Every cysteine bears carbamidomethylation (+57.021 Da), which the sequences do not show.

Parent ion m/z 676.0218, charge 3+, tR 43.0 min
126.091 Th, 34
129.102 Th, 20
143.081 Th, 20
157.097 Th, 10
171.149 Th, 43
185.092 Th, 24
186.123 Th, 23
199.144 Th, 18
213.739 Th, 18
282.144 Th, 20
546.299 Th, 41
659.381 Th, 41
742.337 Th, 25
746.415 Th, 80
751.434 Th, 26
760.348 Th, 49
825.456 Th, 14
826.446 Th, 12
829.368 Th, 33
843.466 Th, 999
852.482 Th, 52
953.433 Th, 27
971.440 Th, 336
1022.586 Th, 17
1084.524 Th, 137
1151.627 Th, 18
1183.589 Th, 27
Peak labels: 546.299 y4, 659.381 y5 +I, 746.415 y6 +S, 843.466 y7 +P, 143.081 b2 +AA, 760.348 b8, 971.440 b10 +PN, 1084.524 b11 +L, 1183.589 b12 +V, 825.456 y7-H2O, 826.446 y7-NH3, 742.337 b8-H2O, 953.433 b10-H2O, 157.097 internal PS-CO, 185.092 internal PS, 126.091 immonium K(ac)-NH3
Sequence: AASGTKEDPNLVPSISNK[+42.0106]R, probability 0.90
Formula: C85H144N26O31
Precursor error: -2.7 ppm
Matched intensity: 87%
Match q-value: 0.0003
Neutral mass: 2025.044 Da

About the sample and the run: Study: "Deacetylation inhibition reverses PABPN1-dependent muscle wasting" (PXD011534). organism=Mus musculus. Experimental condition: genotype: PABPN1 knockdown (shRNA); extract: acetyl-lysine peptide enrichment. Proteolysis was carried out with trypsin. Measured on Q Exactive.